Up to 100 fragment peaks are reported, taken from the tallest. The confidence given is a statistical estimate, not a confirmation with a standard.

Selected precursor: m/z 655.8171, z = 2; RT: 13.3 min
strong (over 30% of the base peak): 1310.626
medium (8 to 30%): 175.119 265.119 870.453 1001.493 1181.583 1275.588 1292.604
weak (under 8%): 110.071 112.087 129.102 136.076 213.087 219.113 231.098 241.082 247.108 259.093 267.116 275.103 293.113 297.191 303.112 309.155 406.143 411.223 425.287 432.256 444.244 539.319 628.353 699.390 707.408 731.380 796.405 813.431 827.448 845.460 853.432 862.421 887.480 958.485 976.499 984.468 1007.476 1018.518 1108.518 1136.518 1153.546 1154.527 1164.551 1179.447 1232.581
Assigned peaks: {"y1": 175.119, "y3": 432.256, "y8": 887.480, "y8^2+": 444.244, "y9": 1018.518, "y10": 1181.583, "b2": 293.113, "b9": 1007.476, "b10": 1136.518, "y5-NH3": 628.353, "y6-NH3": 699.390, "y7-NH3": 813.431, "y8-NH3": 870.453, "y9-NH3": 1001.493, "y10-NH3": 1164.551, "b2-H2O": 275.103, "b3-H2O": 406.143, "a2": 265.119, "a10": 1108.518, "p": 1310.626, "int. MGN": 303.112, "imm. R-NH3": 112.087, "imm. Y": 136.076}
Best match: EYMGNAGRKER, probability 99%
Formula: C53H87N19O18S | Bonds covered: 6 of 10 | Protein match: Catenin alpha-1 (CTNNA1, P35221) | Protein positions: 350-360 | Precursor neutral mass: 1309.620 Da

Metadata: Species of origin: Homo sapiens. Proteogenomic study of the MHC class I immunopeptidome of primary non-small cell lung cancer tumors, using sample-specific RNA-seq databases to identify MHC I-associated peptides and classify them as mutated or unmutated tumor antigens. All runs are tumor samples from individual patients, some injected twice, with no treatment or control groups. The sample: material: lung tumor tissue; clinical group: non-small cell lung carcinoma; extract: MHC class I immunoprecipitation (W6/32), eluted peptides. Digestion protocol: none (no protease). Mass spectrometer: orbitrap.